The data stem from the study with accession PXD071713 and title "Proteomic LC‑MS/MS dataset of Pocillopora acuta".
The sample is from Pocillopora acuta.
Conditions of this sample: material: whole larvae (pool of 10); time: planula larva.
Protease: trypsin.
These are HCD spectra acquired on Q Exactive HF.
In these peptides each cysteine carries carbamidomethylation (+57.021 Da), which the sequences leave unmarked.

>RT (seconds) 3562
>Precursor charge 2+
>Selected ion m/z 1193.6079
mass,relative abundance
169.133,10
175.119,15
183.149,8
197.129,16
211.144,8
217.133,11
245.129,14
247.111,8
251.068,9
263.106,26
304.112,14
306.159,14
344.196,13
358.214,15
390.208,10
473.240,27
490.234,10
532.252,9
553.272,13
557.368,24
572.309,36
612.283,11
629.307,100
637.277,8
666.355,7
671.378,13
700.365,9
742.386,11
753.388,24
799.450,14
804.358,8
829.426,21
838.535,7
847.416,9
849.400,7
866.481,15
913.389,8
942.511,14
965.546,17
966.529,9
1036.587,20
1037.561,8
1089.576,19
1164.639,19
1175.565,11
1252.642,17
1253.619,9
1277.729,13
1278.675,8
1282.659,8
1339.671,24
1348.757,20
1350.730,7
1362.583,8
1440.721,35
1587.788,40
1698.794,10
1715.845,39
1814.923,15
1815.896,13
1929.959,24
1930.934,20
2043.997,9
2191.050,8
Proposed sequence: VPFLDVQFTSYFLSLPPEMR (99%)
Calculated mass: 2385.2079 Da
Matched intensity: 57%
Cleavages seen: 17 of 19
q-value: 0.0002
Precursor neutral mass: 2385.201 Da
Order not shown by the fragments: V1-P2, P17-E18
Explained peaks:
169.133 → a2
175.119 → y1
183.149 → int. LP-CO
197.129 → b2
211.144 → int. LP
217.133 → int. PF-CO
245.129 → int. PF
306.159 → y2
344.196 → b3
358.214 → int. PFL
473.240 → int. PFLD
532.252 → y4
572.309 → b5
612.283 → y5-NH3
629.307 → y5
671.378 → b6
700.365 → int. PFLDVQ
742.386 → y6
829.426 → y7
942.511 → y8
1089.576 → y9
1252.642 → y10
1339.671 → y11
1440.721 → y12
1587.788 → y13
1715.845 → y14
1814.923 → y15
1929.959 → y16